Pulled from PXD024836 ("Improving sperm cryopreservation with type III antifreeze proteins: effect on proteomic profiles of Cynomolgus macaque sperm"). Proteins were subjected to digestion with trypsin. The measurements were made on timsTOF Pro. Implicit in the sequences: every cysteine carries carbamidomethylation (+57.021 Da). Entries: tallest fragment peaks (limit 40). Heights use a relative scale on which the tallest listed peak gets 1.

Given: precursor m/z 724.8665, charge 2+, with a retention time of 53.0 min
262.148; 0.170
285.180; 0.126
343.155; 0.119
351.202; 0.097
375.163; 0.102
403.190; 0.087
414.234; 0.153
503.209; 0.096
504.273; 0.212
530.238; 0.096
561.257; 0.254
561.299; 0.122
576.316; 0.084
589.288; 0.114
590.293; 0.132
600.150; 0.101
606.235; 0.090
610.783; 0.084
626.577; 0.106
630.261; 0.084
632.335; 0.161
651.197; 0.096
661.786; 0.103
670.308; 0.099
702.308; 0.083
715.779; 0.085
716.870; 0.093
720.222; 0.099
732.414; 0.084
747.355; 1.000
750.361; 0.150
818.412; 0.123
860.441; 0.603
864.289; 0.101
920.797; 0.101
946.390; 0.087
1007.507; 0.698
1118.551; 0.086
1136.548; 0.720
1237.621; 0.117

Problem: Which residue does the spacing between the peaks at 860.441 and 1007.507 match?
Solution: Difference 147.066, in line with phenylalanine (F) (residue mass 147.068).

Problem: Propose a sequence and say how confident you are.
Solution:
1. GVGVEFIDQELSR	near certain, 99%

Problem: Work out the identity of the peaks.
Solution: 262.148: y2 | 504.273: y4 | 632.335: y5 | 747.355: y6 | 860.441: y7 | 1007.507: y8 | 1136.548: y9 | 589.288: b6 | 561.299: a6

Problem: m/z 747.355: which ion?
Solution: At m/z 747.355 the ion is y6, which denotes the last 6 residues (DQELSR), charge 1+.

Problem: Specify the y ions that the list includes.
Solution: y2, y4, y5, y6, y7, y8 and y9.